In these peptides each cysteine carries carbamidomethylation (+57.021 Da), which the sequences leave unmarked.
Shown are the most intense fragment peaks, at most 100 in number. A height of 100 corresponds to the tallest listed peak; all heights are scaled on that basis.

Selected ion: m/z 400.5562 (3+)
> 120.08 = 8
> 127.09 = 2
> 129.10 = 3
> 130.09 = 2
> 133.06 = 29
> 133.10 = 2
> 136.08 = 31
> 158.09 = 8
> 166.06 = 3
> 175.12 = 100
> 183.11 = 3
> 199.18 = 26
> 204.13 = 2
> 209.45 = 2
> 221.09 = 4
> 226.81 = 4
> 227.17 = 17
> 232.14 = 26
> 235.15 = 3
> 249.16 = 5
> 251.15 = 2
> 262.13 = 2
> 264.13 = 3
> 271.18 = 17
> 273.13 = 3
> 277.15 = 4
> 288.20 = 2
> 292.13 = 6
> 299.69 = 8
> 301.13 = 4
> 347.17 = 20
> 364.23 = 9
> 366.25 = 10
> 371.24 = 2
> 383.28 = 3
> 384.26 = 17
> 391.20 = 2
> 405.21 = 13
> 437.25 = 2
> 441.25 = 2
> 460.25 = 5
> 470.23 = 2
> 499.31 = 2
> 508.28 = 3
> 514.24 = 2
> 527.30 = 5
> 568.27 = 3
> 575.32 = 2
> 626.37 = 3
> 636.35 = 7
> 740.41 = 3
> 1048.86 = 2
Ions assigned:
ion	m/z
y1	175.12
y2	232.14
y3	347.17
y4	460.25
b2	227.17
b3	364.23
b4	527.30
b5	626.37
b6	740.41
y1-NH3	158.09
a2	199.18
int. IH	251.15
int. HY-CO	273.13
int. HY	301.13
int. HYVN	514.24
imm Y	136.08
Interpretation: LIHYVNIDGR
Estimated probability: 99%
PTMs: none; Precursor error: +0.8 ppm; Matched intensity: 59%; Cleavages seen: 8 of 9; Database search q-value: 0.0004; Protein: Alpha-mannosidase (OLEA9_A112266, A0A8S0RG03); Organism: Olea europaea; Order not fixed by the main ion series: none

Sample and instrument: Sampled organism(s): Olea europaea subsp. europaea. The protease here was trypsin. MS/MS acquired on Orbitrap Exploris 240.